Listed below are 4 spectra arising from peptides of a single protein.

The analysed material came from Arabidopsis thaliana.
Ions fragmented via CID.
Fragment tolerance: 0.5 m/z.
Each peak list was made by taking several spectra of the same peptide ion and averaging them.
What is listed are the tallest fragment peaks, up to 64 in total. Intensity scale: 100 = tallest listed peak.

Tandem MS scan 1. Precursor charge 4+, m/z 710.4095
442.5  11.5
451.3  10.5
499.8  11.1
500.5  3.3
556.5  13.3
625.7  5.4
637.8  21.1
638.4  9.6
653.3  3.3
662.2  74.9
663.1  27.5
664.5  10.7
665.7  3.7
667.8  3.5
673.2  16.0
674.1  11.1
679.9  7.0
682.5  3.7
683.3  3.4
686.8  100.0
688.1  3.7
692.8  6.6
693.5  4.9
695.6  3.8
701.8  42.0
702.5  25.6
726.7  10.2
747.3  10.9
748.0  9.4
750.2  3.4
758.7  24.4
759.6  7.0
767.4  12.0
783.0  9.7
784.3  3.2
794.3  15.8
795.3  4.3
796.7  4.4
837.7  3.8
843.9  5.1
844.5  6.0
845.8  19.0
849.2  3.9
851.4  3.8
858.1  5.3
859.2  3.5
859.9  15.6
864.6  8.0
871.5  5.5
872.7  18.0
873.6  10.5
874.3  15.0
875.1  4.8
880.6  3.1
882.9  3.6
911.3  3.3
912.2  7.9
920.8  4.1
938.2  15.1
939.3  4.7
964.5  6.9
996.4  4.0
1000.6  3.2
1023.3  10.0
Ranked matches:
- (+304.21)-STTTVGLC(+57.02)QALGAYLDK(+304.21)K(+304.21) (0.99)
Ion assignments: 442.5 y(2)++, 451.3 y(1), 499.8 y(3)++, 556.5 y(4)++, 662.2 b(10)++, 701.8 y(7)++, 747.3 b(12)++, 758.7 y(8)++, 783.0 b(13)++ or y(16)+++, 794.3 y(9)++ or b(5), 851.4 b(6), 858.1 y(10)++, 938.2 y(11)++, 964.5 b(7), 1023.3 y(13)++

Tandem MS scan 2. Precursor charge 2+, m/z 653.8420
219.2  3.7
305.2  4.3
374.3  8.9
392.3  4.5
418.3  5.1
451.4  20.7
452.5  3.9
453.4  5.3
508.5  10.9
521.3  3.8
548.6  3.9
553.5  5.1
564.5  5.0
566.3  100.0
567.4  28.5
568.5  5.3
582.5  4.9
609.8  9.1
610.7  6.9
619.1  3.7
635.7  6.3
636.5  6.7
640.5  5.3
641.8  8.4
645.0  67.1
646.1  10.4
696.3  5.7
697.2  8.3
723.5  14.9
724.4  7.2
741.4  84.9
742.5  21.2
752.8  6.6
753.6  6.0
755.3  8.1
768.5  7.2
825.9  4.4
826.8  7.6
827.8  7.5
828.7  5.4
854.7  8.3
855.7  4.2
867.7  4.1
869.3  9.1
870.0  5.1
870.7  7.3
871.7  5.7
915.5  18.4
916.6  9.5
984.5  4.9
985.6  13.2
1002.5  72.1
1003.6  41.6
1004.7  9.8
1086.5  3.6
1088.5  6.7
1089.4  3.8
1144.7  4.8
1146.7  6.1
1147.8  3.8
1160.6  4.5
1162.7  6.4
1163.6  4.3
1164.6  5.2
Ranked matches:
- (+304.21)-SFSDIMFR (0.98)
Ion assignments: 305.2 y(2)-NH3, 392.3 b(1), 453.4 y(3), 521.3 b(2)-H2O, 566.3 y(4), 567.4 y(4) iso1, 645.0 precursor-H2O++, 723.5 b(4)-H2O, 724.4 b(4)-H2O iso1, 741.4 b(4), 742.5 b(4) iso1, 768.5 y(6), 854.7 b(5), 855.7 b(5) iso1, 915.5 y(7), 916.6 y(7) iso1, 985.6 b(6)

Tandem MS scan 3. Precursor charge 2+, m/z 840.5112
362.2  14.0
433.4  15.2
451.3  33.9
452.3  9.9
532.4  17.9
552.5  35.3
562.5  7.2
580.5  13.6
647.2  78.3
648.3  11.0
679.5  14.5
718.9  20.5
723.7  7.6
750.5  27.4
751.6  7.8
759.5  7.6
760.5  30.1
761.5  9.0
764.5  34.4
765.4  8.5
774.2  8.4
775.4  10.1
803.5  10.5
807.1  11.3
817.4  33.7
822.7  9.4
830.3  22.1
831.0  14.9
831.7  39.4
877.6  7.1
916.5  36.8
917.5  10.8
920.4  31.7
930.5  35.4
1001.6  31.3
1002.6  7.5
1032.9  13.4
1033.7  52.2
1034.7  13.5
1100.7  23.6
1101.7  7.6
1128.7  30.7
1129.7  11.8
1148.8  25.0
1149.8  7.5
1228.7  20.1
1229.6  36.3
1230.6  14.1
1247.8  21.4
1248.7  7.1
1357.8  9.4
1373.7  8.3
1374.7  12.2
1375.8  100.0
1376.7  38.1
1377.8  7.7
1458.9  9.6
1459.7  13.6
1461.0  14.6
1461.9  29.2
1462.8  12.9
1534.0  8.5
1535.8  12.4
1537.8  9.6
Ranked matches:
- (+304.21)-GAVDLGIAVEK(+304.21) (0.99)
Ion assignments: 362.2 b(1), 433.4 b(2) or y(1)-H2O, 451.3 y(1), 452.3 y(1) iso1, 532.4 b(3), 562.5 y(2)-H2O, 580.5 y(2), 647.2 b(4), 648.3 b(4) iso1, 679.5 y(3), 750.5 y(4), 751.6 y(4) iso1, 760.5 b(5), 761.5 b(5) iso1, 817.4 b(6), 831.7 precursor-H2O++, 920.4 y(6), 930.5 b(7), 1001.6 b(8), 1002.6 b(8) iso1, 1033.7 y(7), 1034.7 y(7) iso1, 1100.7 b(9), 1101.7 b(9) iso1, 1148.8 y(8), 1149.8 y(8) iso1, 1229.6 b(10), 1230.6 b(10) iso1, 1247.8 y(9), 1248.7 y(9) iso1

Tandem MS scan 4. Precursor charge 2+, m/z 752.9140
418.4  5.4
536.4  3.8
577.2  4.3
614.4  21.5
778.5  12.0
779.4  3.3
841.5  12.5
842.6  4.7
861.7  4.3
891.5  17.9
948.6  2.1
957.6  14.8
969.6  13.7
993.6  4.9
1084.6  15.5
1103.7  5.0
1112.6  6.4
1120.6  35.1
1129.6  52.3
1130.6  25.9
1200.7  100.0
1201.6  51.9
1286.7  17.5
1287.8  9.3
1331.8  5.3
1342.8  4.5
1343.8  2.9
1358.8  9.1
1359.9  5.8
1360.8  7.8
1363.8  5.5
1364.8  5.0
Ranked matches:
- (+304.21)-AC(+57.02)QNITQPLR (0.99)
Ion assignments: 536.4 b(2), 614.4 y(5), 778.5 b(4), 779.4 b(4) iso1, 841.5 y(7), 842.6 y(7) iso1, 891.5 b(5), 969.6 y(8), 1103.7 b(7)-NH3, 1112.6 y(9)-NH3, 1120.6 b(7), 1129.6 y(9), 1130.6 y(9) iso1, 1200.7 b(8)-NH3, 1201.6 b(8)-NH3 iso1

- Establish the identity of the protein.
  Formate--tetrahydrofolate ligase (THFS, Q9SPK5).

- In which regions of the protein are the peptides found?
  STTTVGLCQALGAYLDKK (85-102), SFSDIMFR (187-194), GAVDLGIAVEK (493-503), ACQNITQPLR (504-513).

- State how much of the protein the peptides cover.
  In residues: 47 of 634, or 7%.